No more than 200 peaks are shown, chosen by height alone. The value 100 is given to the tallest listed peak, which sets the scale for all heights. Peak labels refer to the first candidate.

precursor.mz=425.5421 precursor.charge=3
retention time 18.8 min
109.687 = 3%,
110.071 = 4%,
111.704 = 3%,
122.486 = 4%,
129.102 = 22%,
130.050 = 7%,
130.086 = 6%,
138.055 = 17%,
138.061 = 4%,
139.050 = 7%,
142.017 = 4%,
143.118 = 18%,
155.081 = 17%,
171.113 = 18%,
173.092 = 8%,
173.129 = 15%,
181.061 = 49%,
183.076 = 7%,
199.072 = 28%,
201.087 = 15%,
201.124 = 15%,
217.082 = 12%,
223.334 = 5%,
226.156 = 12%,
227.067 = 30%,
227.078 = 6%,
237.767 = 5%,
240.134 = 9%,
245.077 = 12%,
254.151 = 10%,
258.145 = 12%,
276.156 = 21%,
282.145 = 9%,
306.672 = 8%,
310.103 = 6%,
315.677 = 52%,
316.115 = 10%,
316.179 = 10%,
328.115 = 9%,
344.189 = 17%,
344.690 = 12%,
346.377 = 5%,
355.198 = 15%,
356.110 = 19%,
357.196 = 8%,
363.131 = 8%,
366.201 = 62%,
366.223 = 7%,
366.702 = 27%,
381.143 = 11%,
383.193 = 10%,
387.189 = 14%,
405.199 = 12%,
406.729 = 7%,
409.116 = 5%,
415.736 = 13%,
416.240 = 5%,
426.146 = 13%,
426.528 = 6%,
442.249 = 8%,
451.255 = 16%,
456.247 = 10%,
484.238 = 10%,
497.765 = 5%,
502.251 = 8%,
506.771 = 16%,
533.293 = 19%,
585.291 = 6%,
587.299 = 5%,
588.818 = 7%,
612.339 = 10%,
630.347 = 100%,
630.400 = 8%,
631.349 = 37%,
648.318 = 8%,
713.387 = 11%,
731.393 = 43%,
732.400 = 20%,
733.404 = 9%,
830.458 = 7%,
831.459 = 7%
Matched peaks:
129.102 → y1-H2O
130.086 → y1-NH3
143.118 → internal AV-CO
171.113 → internal AV
173.092 → internal EA-CO
173.129 → internal VT-CO
183.076 → internal EA-H2O
201.087 → internal EA
201.124 → internal VT
217.082 → a2
226.156 → internal PK
227.067 → b2-H2O
245.077 → b2
258.145 → y2-H2O
276.156 → y2
306.672 → y5-H2O++
315.677 → y5++
316.115 → internal DEA
316.179 → y5++ 13C
344.189 → y9+++
355.198 → internal PKE
356.110 → b3-H2O
357.196 → y6-H2O++
366.201 → y6++
366.702 → y6++ 13C
387.189 → y3-H2O
405.199 → y3
406.729 → y7-H2O++
415.736 → y7++
416.240 → y7++ 13C
442.249 → y8-H2O++
451.255 → y8++
456.247 → internal TPKE
484.238 → internal PKEE
506.771 → y9-H2O++
533.293 → y4
612.339 → y5-H2O
630.347 → y5
631.349 → y5 13C
713.387 → y6-H2O
731.393 → y6
732.400 → y6 13C
733.404 → y6 13C2
830.458 → y7
Proposed sequence: EDEAVTPKEEK, confident
Mods: none
Share of listed intensity explained: 71%
Backbone bonds with an ion: 8 of 10
Precursor neutral mass: 1273.604 Da

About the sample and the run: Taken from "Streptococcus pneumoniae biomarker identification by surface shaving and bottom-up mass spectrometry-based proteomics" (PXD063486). The biological source of the sample is Streptococcus pneumoniae. Surface proteomics of 11 genetically diverse clinical Streptococcus pneumoniae strains, selected by pan-genome analysis, to find species-specific protein and peptide biomarkers for diagnostics and treatment targets. Each strain was surface-shaved with trypsin in three biological replicates and analysed by label-free LC-MS/MS. Sample conditions: strain: CCUG 17113; material: intact cells (surface-shaved peptides); medium: Columbia agar with 5% horse blood; time: 18 h (stationary phase); extract: trypsin surface shaving; method: Orbitrap Fusion Lumos, DDA. Proteolytic enzyme: trypsin.